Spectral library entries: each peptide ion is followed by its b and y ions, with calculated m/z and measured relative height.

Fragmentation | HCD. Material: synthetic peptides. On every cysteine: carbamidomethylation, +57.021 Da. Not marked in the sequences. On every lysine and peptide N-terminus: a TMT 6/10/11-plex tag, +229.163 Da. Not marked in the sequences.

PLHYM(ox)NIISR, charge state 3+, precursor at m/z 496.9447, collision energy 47
175.119 , 270 y1
262.151 , 100 y2
289.187 , 180 b3^2
327.223 , 60 b1
370.718 , 60 b4^2
375.235 , 130 y3
440.307 , 999 b2
444.236 , 40 b5^2
488.319 , 80 y4
501.257 , 20 b6^2
577.366 , 280 b3
602.362 , 140 y5
740.429 , 10 b4
749.397 , 10 y6

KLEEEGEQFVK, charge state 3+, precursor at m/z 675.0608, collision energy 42
294.218 , 160 b1^2
350.760 , 90 b2^2
376.276 , 999 y1
415.281 , 330 b3^2
475.344 , 500 y2
479.802 , 240 b4^2
544.324 , 270 b5^2
572.834 , 270 b6^2
587.428 , 160 b1
622.413 , 330 y3
637.356 , 430 b7^2
700.512 , 50 b2
701.385 , 400 b8^2
750.471 , 120 y4
774.919 , 70 b9^2
824.453 , 30 b10^2
829.555 , 70 b3
879.514 , 20 y5
936.535 , 100 y6
958.597 , 60 b4
1065.578 , 30 y7
1087.640 , 50 b5
1144.661 , 70 b6
1194.620 , 30 y8
1273.704 , 70 b7
1401.763 , 20 b8
1436.747 , 30 y10

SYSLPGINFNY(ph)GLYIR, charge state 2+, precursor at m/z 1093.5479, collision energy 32
175.119 , 210 y1
288.203 , 60 y2
317.202 , 230 b1
451.266 , 70 y3
480.266 , 240 b2
564.350 , 20 y4
567.298 , 669 b3
621.372 , 50 y5
680.382 , 999 b4
753.861 , 90 y12^2
777.434 , 30 b5
810.403 , 20 y13^2
834.456 , 90 b6
864.402 , 40 y6
947.540 , 140 b7
978.444 , 50 y7
1061.583 , 90 b8
1125.513 , 80 y8
1208.651 , 30 b9
1239.556 , 130 y9
1322.694 , 20 b10
1352.640 , 30 y10
1409.661 , 110 y11
1506.714 , 649 y12
1565.724 , 10 b11
1619.798 , 30 y13
1706.830 , 70 y14
1735.829 , 20 b13
1869.894 , 30 y15

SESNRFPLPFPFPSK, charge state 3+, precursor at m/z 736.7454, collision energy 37
280.684 , 130 y3^2
317.202 , 43 b1
354.218 , 29 y4^2
376.276 , 174 y1
402.214 , 232 b5^2
402.744 , 29 y5^2
446.245 , 101 b2
463.308 , 101 y2
475.748 , 72 b6^2
524.275 , 72 b7^2
533.277 , 43 b3
560.361 , 999 y3
580.817 , 246 b8^2
629.343 , 188 b9^2
647.320 , 43 b4
702.877 , 275 b10^2
707.429 , 174 y4
751.404 , 101 b11^2
803.421 , 43 b5
804.482 , 536 y5
824.938 , 145 b12^2
881.996 , 58 y13^2
916.980 , 14 b14^2
946.517 , 29 y14^2
950.489 , 14 b6
951.550 , 87 y6
1048.603 , 174 y7
1160.626 , 87 b8
1258.740 , 29 y9
1404.747 , 72 b10
1648.869 , 29 b12

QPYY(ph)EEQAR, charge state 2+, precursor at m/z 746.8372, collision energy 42
175.119 , 569 y1
246.156 , 140 y2
358.229 , 999 b1
374.215 , 230 y3
455.282 , 40 b2
503.257 , 190 y4
568.226 , 30 y8^2
618.345 , 250 b3
632.300 , 60 y5
861.375 , 70 b4
875.329 , 50 y6
990.417 , 80 b5
1119.460 , 70 b6
1135.446 , 320 y8
1247.518 , 20 b7

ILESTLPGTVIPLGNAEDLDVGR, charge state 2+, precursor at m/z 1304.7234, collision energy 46
175.119 , 340 y1
232.140 , 100 y2
331.209 , 999 y3
343.254 , 909 b1
446.236 , 60 y4
456.338 , 410 b2
559.320 , 260 y5
585.381 , 519 b3
672.413 , 330 b4
674.347 , 50 y6
773.461 , 170 b5
874.427 , 20 y8
886.545 , 60 b6
988.469 , 10 y9
1045.491 , 20 y10
1255.628 , 20 y12

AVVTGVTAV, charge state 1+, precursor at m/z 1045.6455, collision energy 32
290.171 , 30 y3
301.207 , 480 b1
400.276 , 999 b2
499.344 , 919 b3
547.309 , 10 y6
600.392 , 509 b4
657.413 , 879 b5
756.482 , 739 b6
857.529 , 410 b7
928.567 , 170 b8

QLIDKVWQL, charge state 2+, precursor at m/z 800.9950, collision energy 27
578.379 , 250 b6^2
671.418 , 500 b7^2
699.424 , 250 b4
735.448 , 999 b8^2
902.566 , 250 y5

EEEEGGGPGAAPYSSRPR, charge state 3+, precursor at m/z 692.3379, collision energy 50
175.119 , 210 y1
258.156 , 10 y4^2
272.172 , 300 y2
301.672 , 20 y5^2
359.213 , 410 b1
383.204 , 20 y6^2
431.730 , 80 y7^2
467.249 , 20 y8^2
488.255 , 529 b2
515.305 , 20 y4
602.337 , 60 y5
608.315 , 10 y12^2
617.298 , 719 b3
746.341 , 320 b4
765.400 , 50 y6
803.362 , 280 b5
860.383 , 470 b6
862.453 , 90 y7
917.405 , 999 b7
933.490 , 20 y8
1014.458 , 50 b8
1061.549 , 10 y10
1071.479 , 110 b9

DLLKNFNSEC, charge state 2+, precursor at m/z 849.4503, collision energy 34
179.048 , 370 y1
308.091 , 50 y2
345.197 , 999 b1
395.123 , 40 y3
458.281 , 480 b2
509.166 , 20 y4
521.837 , 490 b5^2
571.365 , 350 b3
595.371 , 310 b6^2
652.392 , 849 b7^2
656.234 , 10 y5
695.908 , 400 b8^2
760.430 , 679 b9^2
770.277 , 10 y6
928.623 , 70 b4
1042.666 , 50 b5
1127.535 , 130 y7
1189.734 , 30 b6
1240.619 , 70 y8
1303.777 , 40 b7
1353.703 , 120 y9
1390.809 , 10 b8
1519.852 , 10 b9

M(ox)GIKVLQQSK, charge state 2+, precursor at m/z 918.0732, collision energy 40
376.276 , 919 y1
377.206 , 150 b1
434.227 , 120 b2
463.308 , 969 y2
502.322 , 40 b5^2
547.311 , 100 b3
591.366 , 779 y3
622.894 , 30 b7^2
644.921 , 230 y7^2
719.425 , 799 y4
729.974 , 519 y9^2
832.509 , 999 y5
904.569 , 150 b4
931.577 , 659 y6
1003.637 , 110 b5
1116.722 , 80 b6
1244.780 , 60 b7
1288.835 , 310 y7
1401.919 , 50 y8
1458.941 , 320 y9

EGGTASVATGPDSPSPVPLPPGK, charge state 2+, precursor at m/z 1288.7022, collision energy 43
359.213 , 80 b1
376.276 , 100 y1
416.234 , 30 b2
433.297 , 130 y2
473.256 , 30 b3
530.350 , 380 y3
574.303 , 100 b4
627.403 , 999 y4
645.341 , 160 b5
732.373 , 310 b6
740.487 , 20 y5
831.441 , 190 b7
837.540 , 70 y6
902.478 , 210 b8
1003.526 , 90 b9
1060.547 , 70 b10
1272.627 , 60 b12
1359.659 , 30 b13

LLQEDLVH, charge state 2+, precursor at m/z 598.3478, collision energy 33
156.077 , 999 y1
255.145 , 160 y2
343.254 , 40 b1
368.229 , 40 y3
456.338 , 60 b2
483.256 , 10 y4
584.397 , 80 b3
713.440 , 50 b4
828.466 , 450 b5
941.551 , 430 b6
1040.619 , 380 b7

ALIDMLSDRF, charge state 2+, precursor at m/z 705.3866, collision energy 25
166.086 , 30 y1
301.207 , 190 b1
322.187 , 599 y2
414.291 , 160 b2
527.375 , 130 b3
622.847 , 270 b9^2
642.402 , 999 b4
768.371 , 819 y6
773.443 , 110 b5
883.398 , 80 y7
886.527 , 140 b6
973.559 , 30 b7
996.482 , 60 y8
1088.586 , 290 b8
1109.566 , 70 y9